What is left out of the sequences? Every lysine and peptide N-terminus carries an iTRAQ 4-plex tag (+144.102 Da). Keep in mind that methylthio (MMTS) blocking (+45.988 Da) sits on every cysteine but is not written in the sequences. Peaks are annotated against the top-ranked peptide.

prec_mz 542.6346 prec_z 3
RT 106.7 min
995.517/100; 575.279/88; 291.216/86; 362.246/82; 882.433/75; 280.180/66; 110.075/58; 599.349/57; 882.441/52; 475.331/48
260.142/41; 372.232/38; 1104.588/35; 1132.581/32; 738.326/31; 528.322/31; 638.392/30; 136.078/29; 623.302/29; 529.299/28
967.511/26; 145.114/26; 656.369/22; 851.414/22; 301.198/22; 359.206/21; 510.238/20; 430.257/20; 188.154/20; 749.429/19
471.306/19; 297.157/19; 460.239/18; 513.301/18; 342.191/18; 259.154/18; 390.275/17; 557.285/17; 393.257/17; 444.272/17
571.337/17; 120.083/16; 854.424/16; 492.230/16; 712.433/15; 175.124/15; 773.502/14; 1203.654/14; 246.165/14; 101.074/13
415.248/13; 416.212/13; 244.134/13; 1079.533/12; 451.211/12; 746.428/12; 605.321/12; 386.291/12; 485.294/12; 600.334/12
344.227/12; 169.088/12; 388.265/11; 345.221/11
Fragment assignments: 359.206 [y3 +PSR] | 529.299 [y5 +GI] | 259.154 [b1 +N] | 372.232 [b2 +I] | 471.306 [b3 +V] | 528.322 [b4 +G]
Assignment: NIVGAIANEAGIPSR
How sure: high
Mods: only the fixed ones
Formula: C67[13C]3H120N21[15N]O22
Precursor error: -12.2 ppm
Share of listed intensity explained: 9%
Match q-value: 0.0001
Species: Acidithiobacillus ferrooxidans
Order not shown by the fragments: A5-A10, G11-I12, P13-R15

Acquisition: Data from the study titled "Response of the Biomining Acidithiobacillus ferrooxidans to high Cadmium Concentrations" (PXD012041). Sample: Acidithiobacillus ferrooxidans ATCC 53993. Recorded for this sample: strain: ATCC 53993; material: cells; itraq mix: control (114), adapted to 100 mM CdSO4 (115), 60 min shock in 75 mM CdSO4 (116). Proteolysis: trypsin. Instrument: TripleTOF 5600.